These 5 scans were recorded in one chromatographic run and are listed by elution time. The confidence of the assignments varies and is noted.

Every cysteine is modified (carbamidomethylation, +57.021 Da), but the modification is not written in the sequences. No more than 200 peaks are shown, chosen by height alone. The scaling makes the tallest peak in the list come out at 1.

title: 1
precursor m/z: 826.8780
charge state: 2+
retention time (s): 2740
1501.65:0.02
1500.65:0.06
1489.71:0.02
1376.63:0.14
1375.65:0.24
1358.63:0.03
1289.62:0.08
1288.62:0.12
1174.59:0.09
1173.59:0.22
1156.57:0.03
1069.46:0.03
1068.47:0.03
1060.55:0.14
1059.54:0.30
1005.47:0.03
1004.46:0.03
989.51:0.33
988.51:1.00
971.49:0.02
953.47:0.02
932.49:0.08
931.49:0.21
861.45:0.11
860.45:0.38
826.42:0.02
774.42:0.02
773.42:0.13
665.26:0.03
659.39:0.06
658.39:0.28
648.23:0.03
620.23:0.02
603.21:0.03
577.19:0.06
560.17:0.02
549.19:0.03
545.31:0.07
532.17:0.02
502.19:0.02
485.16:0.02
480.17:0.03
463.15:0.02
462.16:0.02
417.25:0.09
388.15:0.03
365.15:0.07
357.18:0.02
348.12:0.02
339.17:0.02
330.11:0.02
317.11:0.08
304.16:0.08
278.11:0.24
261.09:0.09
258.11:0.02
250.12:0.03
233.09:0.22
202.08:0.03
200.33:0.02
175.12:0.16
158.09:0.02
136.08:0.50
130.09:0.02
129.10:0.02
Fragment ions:
ion	m/z
imm(Y)	136.08
y1-NH3	158.09
y1	175.12
internal-NS	202.08
a2	250.12
b2-NH3	261.09
b2	278.11
y2	304.16
internal-NSD	317.11
b3-NH3	348.12
internal-DLQ	357.18
b3	365.15
internal-SDNA	388.15
y3	417.25
b4-H2O	462.16
b4-NH3	463.15
b4	480.17
y4	545.31
b5-NH3	577.19
b6-NH3	648.23
y5	658.39
y5 isotope	659.39
b6	665.26
y6	773.42
y6 isotope	774.42
y7	860.45
y7 isotope	861.45
y8	931.49
y8 isotope	932.49
y9-NH3	971.49
y9	988.51
y9 isotope	989.51
y10	1059.54
y10 isotope	1060.55
y11-NH3	1156.57
y11	1173.59
y11 isotope	1174.59
y12	1288.62
y12 isotope	1289.62
y13-NH3	1358.63
y13	1375.65
Call: YNSDNAGASDLQLER, near certain
Error: -1.4 ppm; Precursor neutral mass: 1651.741 Da; Order taken from the database: Y1-N2

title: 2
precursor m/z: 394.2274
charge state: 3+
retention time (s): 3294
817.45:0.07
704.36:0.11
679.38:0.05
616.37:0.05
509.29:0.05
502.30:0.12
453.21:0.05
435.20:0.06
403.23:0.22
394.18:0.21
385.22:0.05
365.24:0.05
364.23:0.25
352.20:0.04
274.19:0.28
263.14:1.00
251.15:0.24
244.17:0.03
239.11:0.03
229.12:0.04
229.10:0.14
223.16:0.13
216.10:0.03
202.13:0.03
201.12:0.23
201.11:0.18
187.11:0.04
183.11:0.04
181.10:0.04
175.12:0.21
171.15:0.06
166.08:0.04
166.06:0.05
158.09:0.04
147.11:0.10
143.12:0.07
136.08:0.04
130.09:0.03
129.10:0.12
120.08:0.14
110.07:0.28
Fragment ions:
ion	m/z
imm(H)	110.07
y1-NH3	158.09
y1	175.12
y2	274.19
b3	364.23
b3 isotope	365.24
y3-H2O	385.22
y3	403.23
internal-HISD	453.21
y4	502.30
b6	679.38
y6	704.36
y7	817.45
Call: ILHISDVEVR, near certain
Error: -0.7 ppm; Precursor neutral mass: 1179.660 Da; Order taken from the database: I1-H3, S5-D6

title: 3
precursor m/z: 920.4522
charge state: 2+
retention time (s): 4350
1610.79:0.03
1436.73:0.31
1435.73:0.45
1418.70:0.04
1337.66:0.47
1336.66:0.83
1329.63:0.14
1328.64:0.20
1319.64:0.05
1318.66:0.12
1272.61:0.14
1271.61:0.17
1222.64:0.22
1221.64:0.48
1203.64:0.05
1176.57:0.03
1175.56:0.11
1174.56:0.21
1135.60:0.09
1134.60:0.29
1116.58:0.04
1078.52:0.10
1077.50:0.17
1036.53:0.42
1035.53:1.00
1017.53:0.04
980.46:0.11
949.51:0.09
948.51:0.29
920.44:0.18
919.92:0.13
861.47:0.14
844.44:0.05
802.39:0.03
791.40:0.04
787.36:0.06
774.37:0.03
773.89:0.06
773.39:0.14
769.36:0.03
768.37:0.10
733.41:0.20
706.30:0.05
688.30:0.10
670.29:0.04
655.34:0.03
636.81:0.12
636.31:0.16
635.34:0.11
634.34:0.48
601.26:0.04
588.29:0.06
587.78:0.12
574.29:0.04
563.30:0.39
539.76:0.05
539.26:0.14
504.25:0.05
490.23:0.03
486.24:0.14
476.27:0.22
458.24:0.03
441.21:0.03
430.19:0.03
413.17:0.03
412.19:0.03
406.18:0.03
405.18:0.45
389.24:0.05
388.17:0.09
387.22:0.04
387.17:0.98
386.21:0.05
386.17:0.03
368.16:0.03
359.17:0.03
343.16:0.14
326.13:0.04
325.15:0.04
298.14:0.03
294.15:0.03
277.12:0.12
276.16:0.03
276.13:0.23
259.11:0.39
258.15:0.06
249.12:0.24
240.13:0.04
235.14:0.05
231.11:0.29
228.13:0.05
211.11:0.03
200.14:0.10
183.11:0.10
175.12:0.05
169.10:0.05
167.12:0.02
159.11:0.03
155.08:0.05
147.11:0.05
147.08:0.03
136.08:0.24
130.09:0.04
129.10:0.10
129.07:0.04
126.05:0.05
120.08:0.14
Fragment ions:
ion	m/z
imm(F)	120.08
y1-H2O	129.10
y1-NH3	130.09
y1	147.11
internal-QV-CO	200.14
internal-QV	228.13
a2	249.12
y2-H2O	258.15
b2-H2O	259.11
y2	276.16
b2	277.12
internal-QVD	343.16
b3-H2O	387.17
b3-H2O isotope	388.17
y3	389.24
b3	405.18
b3 isotope	406.18
internal-QVDS	430.19
y4	476.27
b4-H2O	486.24
internal-FQVD	490.23
b4	504.25
y5	563.30
b5-H2O	601.26
y6	634.34
y6 isotope	635.34
b6-H2O	688.30
b6	706.30
y7	733.41
y15-H2O^2	773.39
y15-H2O^2 isotope	773.89
b7-H2O	787.36
y8-NH3	844.44
y8	861.47
y9	948.51
y9 isotope	949.51
y10-H2O	1017.53
y10	1035.53
y10 isotope	1036.53
y11-H2O	1116.58
y11	1134.60
y11 isotope	1135.60
y12-H2O	1203.64
y12	1221.64
y12 isotope	1222.64
y13-H2O	1318.66
y13-NH3	1319.64
y13	1336.66
y13 isotope	1337.66
y14-NH3	1418.70
y14	1435.73
y14 isotope	1436.73
Call: EFQVDSVSSQVASSLEK, near certain
Error: +0.0 ppm; Precursor neutral mass: 1838.890 Da; Order taken from the database: E1-F2

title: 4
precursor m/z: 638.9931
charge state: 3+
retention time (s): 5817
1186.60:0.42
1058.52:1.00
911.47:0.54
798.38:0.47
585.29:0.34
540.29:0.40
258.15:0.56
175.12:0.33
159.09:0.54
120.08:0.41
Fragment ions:
ion	m/z
imm(F)	120.08
imm(W)	159.09
y1	175.12
b3	258.15
y4	540.29
y9-NH3^2	585.29
y6	798.38
y7	911.47
y8	1058.52
y9	1186.60
Call: SGLIATWQFLEEHVER, very likely
Error: -3.2 ppm; Precursor neutral mass: 1913.957 Da; Order taken from the database: S1-L3, I4-W7, H13-E15

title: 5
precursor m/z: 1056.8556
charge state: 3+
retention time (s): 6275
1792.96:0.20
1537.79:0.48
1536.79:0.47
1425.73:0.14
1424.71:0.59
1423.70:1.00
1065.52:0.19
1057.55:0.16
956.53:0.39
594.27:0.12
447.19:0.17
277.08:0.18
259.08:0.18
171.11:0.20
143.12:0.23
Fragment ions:
ion	m/z
a2	143.12
b2	171.11
internal-EM[Oxidation]-H2O	259.08
internal-EM[Oxidation]	277.08
b4	447.19
y9	1065.52
y13	1423.70
y13 isotope	1424.71
y14	1536.79
y14 isotope	1537.79
Call: AVEM[Oxidation]VDENTICVAAILGSTLNGEFEDVKK, toss-up
Precursor neutral mass: 3167.545 Da

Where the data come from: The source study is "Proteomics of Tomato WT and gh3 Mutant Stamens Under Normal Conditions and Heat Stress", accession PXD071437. Species sampled: Solanum lycopersicum. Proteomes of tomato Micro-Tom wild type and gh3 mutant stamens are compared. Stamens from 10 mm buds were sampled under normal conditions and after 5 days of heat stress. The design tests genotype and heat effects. Recorded for this sample: strain: Micro-Tom; material: stamens from 10 mm floral buds. The sample was digested using trypsin. Instrument: Q Exactive.